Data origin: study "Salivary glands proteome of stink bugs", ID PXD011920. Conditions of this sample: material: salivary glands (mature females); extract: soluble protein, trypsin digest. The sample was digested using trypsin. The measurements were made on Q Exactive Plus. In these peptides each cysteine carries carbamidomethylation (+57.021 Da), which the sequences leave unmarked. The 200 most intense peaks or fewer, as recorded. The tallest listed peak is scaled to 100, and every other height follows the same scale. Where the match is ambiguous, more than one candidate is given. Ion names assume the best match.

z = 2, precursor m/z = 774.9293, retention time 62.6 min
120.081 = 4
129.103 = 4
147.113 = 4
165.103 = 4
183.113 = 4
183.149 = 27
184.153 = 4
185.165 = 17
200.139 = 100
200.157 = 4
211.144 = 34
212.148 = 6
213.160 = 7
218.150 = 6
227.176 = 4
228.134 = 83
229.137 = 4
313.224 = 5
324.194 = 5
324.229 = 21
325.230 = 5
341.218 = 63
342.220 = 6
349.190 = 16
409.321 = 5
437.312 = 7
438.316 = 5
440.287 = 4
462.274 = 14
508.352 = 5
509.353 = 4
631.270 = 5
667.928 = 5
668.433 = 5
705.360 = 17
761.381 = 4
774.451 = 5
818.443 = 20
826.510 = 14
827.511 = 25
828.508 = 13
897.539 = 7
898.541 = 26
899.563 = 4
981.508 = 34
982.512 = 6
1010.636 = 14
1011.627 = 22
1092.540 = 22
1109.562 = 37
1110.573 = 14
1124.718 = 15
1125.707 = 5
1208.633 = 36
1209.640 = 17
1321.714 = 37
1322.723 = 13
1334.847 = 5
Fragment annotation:
200.139 → a2
228.134 → b2
341.218 → b3
1109.562 → y9
1321.714 → y11
1208.633 → y10
981.508 → y8
1092.540 → y9-NH3
818.443 → y7
705.360 → y6
185.165 → internal LV-CO
1209.640 → y10 isotope
349.190 → y3
1110.573 → y9 isotope
462.274 → y4
1322.723 → y11 isotope
213.160 → internal LV
982.512 → y8 isotope
342.220 → b3 isotope
218.150 → y2
313.224 → a3
324.194 → b3-NH3
229.137 → b2 isotope
147.113 → y1
129.103 → y1-H2O
440.287 → b4
227.176 → internal IL
Candidate peptides:
* NILVQYLNEIMAK | confident
Modifications: none
Formula: C70H117N17O20S
Theoretical neutral mass: 1547.8382 Da
Precursor error: +3.8 ppm
Intensity explained: 66%
Backbone bonds with an ion: 10 of 12
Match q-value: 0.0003
Measured neutral mass: 1547.844 Da